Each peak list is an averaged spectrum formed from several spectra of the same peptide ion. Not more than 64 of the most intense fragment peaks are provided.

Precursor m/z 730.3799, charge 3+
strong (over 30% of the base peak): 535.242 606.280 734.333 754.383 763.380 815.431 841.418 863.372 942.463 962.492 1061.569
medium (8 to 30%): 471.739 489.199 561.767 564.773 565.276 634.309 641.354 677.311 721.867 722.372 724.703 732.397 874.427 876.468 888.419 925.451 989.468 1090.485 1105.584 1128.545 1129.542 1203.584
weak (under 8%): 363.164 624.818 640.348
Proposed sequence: LLRPDGYFVWTSNLNTHR
Certainty: 0.90
Competing matches: none
Modified residues: none
Formula: C100H149N29O27
Share of listed intensity explained: 53%
Order not shown by the fragments: L1-Y7, L14-R18
Peak assignments: y8++ = 471.739 | internal-WTSN = 489.199 | y9++ = 564.773 | y9++ 13C = 565.276 | y5+ = 640.348 | parent-NH3+++ = 724.703 | y6+ = 754.383 | b7+ = 815.431 | y7+ = 841.418 | y8-NH3+ = 925.451 | y8+ = 942.463 | b8+ = 962.492 | b9+ = 1061.569 | y9+ = 1128.545 | y9+ 13C = 1129.542

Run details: The sample material stems from Zea mays. Frag. method: CID.